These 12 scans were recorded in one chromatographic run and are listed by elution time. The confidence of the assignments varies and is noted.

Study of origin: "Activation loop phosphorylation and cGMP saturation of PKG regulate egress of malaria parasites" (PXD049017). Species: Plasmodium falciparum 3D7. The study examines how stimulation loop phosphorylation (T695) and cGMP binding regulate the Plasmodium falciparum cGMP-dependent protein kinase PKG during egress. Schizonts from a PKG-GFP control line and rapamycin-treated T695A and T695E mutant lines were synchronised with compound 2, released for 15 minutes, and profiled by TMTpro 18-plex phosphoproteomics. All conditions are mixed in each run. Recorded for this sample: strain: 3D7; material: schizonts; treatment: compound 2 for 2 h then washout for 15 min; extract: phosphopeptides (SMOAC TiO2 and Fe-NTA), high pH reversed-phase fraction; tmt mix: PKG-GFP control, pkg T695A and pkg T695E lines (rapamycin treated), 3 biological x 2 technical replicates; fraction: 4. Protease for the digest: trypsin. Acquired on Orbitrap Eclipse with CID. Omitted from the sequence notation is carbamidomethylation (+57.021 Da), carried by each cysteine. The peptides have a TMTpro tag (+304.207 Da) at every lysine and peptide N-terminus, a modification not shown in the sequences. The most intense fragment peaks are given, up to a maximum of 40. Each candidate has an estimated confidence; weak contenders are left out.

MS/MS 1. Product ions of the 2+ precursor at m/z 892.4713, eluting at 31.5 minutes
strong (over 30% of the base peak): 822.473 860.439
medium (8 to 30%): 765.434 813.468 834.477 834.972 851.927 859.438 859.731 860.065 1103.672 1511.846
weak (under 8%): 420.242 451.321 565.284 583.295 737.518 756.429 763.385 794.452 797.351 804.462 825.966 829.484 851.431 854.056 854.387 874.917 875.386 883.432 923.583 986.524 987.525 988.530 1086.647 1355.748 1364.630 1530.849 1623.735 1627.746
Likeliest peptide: KGEYS(+79.97)AERR - 0.90
Elemental formula: C61[13C]14H125N18[15N]4O25P
Bond coverage: 3 of 8
Protein: RNA-binding protein, putative (PF3D7_1004400, Q8IJZ3)
Location: 9-17
Organism: Plasmodium falciparum
Measured neutral mass: 1782.928 Da
Peaks accounted for: 737.518: b1, 756.429: b8-H3PO4++, 763.385: y6-H3PO4, 923.583: b3, 1086.647: b4, 1355.748: b7-H3PO4, 1511.846: b8-H3PO4

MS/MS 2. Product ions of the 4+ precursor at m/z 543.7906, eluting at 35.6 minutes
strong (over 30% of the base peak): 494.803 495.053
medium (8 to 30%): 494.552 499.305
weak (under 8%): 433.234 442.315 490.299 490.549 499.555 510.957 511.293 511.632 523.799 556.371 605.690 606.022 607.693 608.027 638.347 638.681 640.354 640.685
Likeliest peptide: S(+79.97)REHS(+79.97)LDKK - 0.90
Elemental formula: C69[13C]21H155N19[15N]6O31P2
Bond coverage: 2 of 8
Protein: Allantoicase domain-containing protein (PF3D7_0729100, C0H4Q1)
Location: 47-55
Organism: Plasmodium falciparum
Measured neutral mass: 2171.133 Da
Peaks accounted for: 442.315: y2++, 556.371: y4++

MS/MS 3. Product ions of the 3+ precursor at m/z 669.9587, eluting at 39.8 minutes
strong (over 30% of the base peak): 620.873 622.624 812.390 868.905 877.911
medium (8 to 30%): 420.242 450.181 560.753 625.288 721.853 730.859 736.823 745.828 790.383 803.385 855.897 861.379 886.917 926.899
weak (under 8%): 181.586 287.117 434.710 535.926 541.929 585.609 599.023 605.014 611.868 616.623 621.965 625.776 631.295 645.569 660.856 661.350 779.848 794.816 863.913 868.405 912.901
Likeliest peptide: DATS(+79.97)EHDRYVYMH - 0.70; or DAT(+79.97)SEHDRYVYMH - 0.30
Too few site-determining ions to place the modification firmly.
Protein: Pre-mRNA-splicing regulator, putative (PF3D7_1230800, Q8I5B2)
Location: 572-584
Organism: Plasmodium falciparum
Measured neutral mass: 2006.854 Da
Peaks accounted for for the leading candidate: 287.117: y2, 420.242: b1, 434.710: y6++, 450.181: y3, 560.753: y8++, 661.350: b4-H3PO4, 730.859: b10-H3PO4++, 745.828: y12-H3PO4++, 779.848: b10++, 790.383: b5-H3PO4, 794.816: y12++, 812.390: b11-H3PO4++, 861.379: b11++, 877.911: b12-H3PO4++, 926.899: b12++

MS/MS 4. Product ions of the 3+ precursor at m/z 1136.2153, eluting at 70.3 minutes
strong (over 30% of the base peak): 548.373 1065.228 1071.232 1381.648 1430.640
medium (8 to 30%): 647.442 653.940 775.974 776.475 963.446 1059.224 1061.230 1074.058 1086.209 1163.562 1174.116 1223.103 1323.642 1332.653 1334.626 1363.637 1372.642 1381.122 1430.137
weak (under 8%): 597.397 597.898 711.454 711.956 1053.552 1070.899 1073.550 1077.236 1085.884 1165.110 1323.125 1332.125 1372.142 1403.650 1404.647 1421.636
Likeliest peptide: NSNNNDTVGNSS(+79.97)S(+79.97)TEDINKVPK - 0.20; or NSNNNDTVGNSSS(+79.97)T(+79.97)EDINKVPK - 0.15; or NSNNNDTVGNS(+79.97)S(+79.97)STEDINKVPK - 0.15; or NSNNNDTVGNS(+79.97)SS(+79.97)TEDINKVPK - 0.15; or another sequence or form - 0.35
Too few site-determining ions to place the modification firmly.
Measured neutral mass: 3405.624 Da
Peaks accounted for for the leading candidate: 548.373: y2, 597.397: y5++, 597.898: y5++ M+1, 647.442: y3, 653.940: y6++, 711.454: y7++, 711.956: y7++ M+1, 775.974: y8++, 776.475: y8++ M+1, 963.446: b6, 1073.550: y14-H3PO4++, 1074.058: y14-H3PO4++ M+1, 1163.562: b8, 1334.626: b10, 1403.650: b11-H2O, 1404.647: b11-H2O M+1, 1430.137: b20++

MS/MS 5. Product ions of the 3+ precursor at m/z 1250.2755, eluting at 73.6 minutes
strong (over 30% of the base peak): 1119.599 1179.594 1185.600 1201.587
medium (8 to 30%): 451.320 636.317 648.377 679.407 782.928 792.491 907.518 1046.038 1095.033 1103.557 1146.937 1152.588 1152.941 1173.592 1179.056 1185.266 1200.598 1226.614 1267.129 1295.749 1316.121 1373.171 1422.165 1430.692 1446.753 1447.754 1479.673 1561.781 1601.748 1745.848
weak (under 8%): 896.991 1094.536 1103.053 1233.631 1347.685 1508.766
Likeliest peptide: SEDINKPGDINNS(+79.97)DDVNNPDDINNK - 0.99
Elemental formula: C134[13C]21H250N37[15N]6O61P
Bond coverage: 12 of 24
Protein: Protein CAF40, putative (PF3D7_0507600, Q8I427)
Location: 76-100
Organism: Plasmodium falciparum
Measured neutral mass: 3747.805 Da
Peaks accounted for: 451.320: y1, 636.317: b3, 648.377: b6++, 679.407: y3, 782.928: b9++, 792.491: y4, 907.518: y5, 1094.536: b14++, 1095.033: b14++ M+1, 1103.053: b15-H3PO4++, 1103.557: b15-H3PO4++ M+1, 1119.599: y7, 1152.588: b16-H3PO4++, 1233.631: y8, 1295.749: b6, 1347.685: y9, 1446.753: y10, 1447.754: y10 M+1, 1561.781: y11

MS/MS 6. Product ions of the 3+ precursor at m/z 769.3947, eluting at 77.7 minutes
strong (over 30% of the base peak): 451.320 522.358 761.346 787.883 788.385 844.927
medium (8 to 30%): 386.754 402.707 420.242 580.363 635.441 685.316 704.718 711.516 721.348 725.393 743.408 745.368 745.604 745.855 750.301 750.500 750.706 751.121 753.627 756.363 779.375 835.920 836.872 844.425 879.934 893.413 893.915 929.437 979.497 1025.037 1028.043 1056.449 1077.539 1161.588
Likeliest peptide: DTNLT(+79.97)NNTFEHIAK - 0.40; or DT(+79.97)NLTNNTFEHIAK - 0.35; or DTNLTNNT(+79.97)FEHIAK - 0.10
Too few site-determining ions to place the modification firmly.
Protein: Protein kinase, putative (PF3D7_0203100, O96134)
Location: 1839-1852
Organism: Plasmodium falciparum
Measured neutral mass: 2305.162 Da
Peaks accounted for for the leading candidate: 386.754: y4++, 420.242: b1, 451.320: y1, 522.358: y2, 635.441: y3, 929.437: b5

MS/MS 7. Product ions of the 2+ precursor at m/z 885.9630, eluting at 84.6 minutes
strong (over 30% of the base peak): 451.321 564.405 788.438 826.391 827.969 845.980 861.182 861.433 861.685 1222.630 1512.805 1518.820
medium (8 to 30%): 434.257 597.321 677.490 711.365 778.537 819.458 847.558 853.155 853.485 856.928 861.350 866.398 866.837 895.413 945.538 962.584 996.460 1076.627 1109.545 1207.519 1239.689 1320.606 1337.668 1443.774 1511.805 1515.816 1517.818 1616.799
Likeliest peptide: EYNDS(+79.97)TLLK - 0.98
Elemental formula: C63[13C]14H126N13[15N]4O27P
Bond coverage: 8 of 8
Protein: Uncharacterized protein (PF3D7_0813100, Q8IAW6)
Location: 393-401
Organism: Plasmodium falciparum
Measured neutral mass: 1769.911 Da
Peaks accounted for: 434.257: b1, 451.321: y1, 564.405: y2, 597.321: b2, 677.490: y3, 711.365: b3, 778.537: y4, 826.391: b4, 847.558: y5-H3PO4, 895.413: b5-H3PO4, 945.538: y5, 962.584: y6-H3PO4, 996.460: b6-H3PO4, 1076.627: y7-H3PO4, 1109.545: b7-H3PO4, 1207.519: b7, 1222.630: b8-H3PO4, 1239.689: y8-H3PO4, 1320.606: b8, 1337.668: y8

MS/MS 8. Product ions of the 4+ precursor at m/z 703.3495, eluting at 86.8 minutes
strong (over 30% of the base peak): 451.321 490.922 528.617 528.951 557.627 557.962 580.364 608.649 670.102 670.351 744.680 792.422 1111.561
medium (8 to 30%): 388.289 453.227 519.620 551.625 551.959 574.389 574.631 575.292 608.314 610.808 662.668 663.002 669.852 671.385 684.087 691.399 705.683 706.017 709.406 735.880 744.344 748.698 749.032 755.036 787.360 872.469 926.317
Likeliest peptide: RTDDDIEAHLLSS(+79.97)TYEEK - 0.40; or RTDDDIEAHLLS(+79.97)STYEEK - 0.40; or RTDDDIEAHLLSST(+79.97)YEEK - 0.20
Too few site-determining ions to place the modification firmly.
Protein: V-type proton ATPase subunit a, putative (PF3D7_0806800, Q8IAQ8)
Location: 889-906
Organism: Plasmodium falciparum
Measured neutral mass: 2809.369 Da
Peaks accounted for for the leading candidate: 451.321: y1, 453.227: b9+++, 490.922: b10+++, 528.617: b11+++, 528.951: b11+++ M+1, 557.627: b12+++, 557.962: b12+++ M+1, 575.292: b7++, 580.364: y2, 610.808: b8++, 691.399: y3-H2O, 709.406: y3, 735.880: b10++, 744.344: b16+++, 744.680: b16+++ M+1, 787.360: b17+++, 792.422: b4, 872.469: y4

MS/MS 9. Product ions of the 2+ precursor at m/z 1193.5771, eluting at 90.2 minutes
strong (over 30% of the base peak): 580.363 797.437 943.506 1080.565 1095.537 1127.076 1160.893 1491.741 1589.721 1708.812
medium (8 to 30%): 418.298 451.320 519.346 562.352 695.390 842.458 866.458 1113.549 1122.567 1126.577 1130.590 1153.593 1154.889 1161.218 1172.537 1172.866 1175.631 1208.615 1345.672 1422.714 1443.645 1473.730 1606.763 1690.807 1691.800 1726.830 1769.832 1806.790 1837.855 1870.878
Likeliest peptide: ITYDS(+79.97)NDLHTFDEK - 0.99
Elemental formula: C90[13C]14H159N20[15N]4O37P
Bond coverage: 10 of 13
Protein: Uncharacterized protein (PF3D7_1221300, Q8I5K0)
Location: 506-519
Organism: Plasmodium falciparum
Measured neutral mass: 2385.140 Da
Peaks accounted for: 418.298: b1, 451.320: y1, 519.346: b2, 562.352: y2-H2O, 580.363: y2, 695.390: y3, 797.437: b4, 842.458: y4, 866.458: b5-H3PO4, 943.506: y5, 1080.565: y6, 1095.537: b7-H3PO4, 1175.631: y7-H2O, 1208.615: b8-H3PO4, 1345.672: b9-H3PO4, 1422.714: y9, 1443.645: b9, 1491.741: y10-H3PO4, 1589.721: y10, 1606.763: y11-H3PO4, 1708.812: b12-H3PO4, 1769.832: y12-H3PO4, 1806.790: b12, 1837.855: b13-H3PO4, 1870.878: y13-H3PO4

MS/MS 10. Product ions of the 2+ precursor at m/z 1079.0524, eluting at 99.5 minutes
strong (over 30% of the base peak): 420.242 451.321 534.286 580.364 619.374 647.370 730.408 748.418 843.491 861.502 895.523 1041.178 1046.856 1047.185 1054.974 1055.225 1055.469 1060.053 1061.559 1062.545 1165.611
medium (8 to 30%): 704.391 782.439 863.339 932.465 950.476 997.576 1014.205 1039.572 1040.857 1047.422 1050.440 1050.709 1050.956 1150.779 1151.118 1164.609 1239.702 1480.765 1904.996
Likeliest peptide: NLSYIT(+79.97)IESGDEK - 0.55; or NLSYITIES(+79.97)GDEK - 0.35
Too few site-determining ions to place the modification firmly.
Protein: DNA 3'-5' helicase (PF3D7_1429900, Q8ILG5)
Location: 797-809
Organism: Plasmodium falciparum
Measured neutral mass: 2156.090 Da
Peaks accounted for for the leading candidate: 451.321: y1, 580.364: y2, 619.374: b3, 782.439: b4, 895.523: b5, 950.476: y6-H2O, 1164.609: y8-H3PO4, 1165.611: y8-H3PO4 M+1

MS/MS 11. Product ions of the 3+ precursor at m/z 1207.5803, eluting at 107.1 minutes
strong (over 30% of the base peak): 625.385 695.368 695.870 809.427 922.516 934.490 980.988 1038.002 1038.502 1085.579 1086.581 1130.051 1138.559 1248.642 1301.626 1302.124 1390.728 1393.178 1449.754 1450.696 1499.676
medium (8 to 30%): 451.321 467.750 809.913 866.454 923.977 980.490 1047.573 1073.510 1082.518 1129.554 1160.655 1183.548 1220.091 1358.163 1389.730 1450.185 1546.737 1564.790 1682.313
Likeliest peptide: RQTEDILNDNNINDDSLYYLS(+79.97)DSSK - 0.95
Elemental formula: C138[13C]14H241N36[15N]4O59P
Bond coverage: 9 of 24
Protein: Erythrocyte membrane protein pfemp3 (PF3D7_1133200, Q8II32)
Location: 1321-1345
Organism: Plasmodium falciparum
Measured neutral mass: 3619.719 Da
Peaks accounted for: 451.321: y1, 467.750: b5++, 625.385: y3, 695.368: b9++, 695.870: b9++ M+1, 922.516: y6-H3PO4, 934.490: b5, 980.490: b14++, 1038.002: b15++, 1047.573: b6, 1085.579: y7-H3PO4, 1086.581: y7-H3PO4 M+1, 1129.554: b17-NH3++, 1130.051: b17-NH3++ M+1, 1160.655: b7, 1183.548: y7, 1248.642: y8-H3PO4, 1389.730: b9, 1390.728: b9 M+1, 1546.737: y10

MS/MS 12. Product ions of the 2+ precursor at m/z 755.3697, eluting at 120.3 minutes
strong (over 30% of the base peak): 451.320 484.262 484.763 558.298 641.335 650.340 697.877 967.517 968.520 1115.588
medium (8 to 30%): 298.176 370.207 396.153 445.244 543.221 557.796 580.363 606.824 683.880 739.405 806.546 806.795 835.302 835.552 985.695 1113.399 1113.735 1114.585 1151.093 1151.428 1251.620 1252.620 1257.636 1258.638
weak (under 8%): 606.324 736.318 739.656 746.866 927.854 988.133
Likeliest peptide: RYDIDFPS(+79.97)L - 0.98
Elemental formula: C60[13C]7H102N13[15N]2O22P
Bond coverage: 4 of 8
Protein: SUZ domain-containing protein, putative (PF3D7_0218200, C6S3B8)
Location: 799-807
Organism: Plasmodium falciparum
Measured neutral mass: 1508.725 Da
Peaks accounted for: 298.176: y3-H3PO4, 396.153: y3, 445.244: y4-H3PO4, 484.262: b5++, 543.221: y4, 557.796: b6++, 606.324: b7++, 739.405: b3, 967.517: b5, 1114.585: b6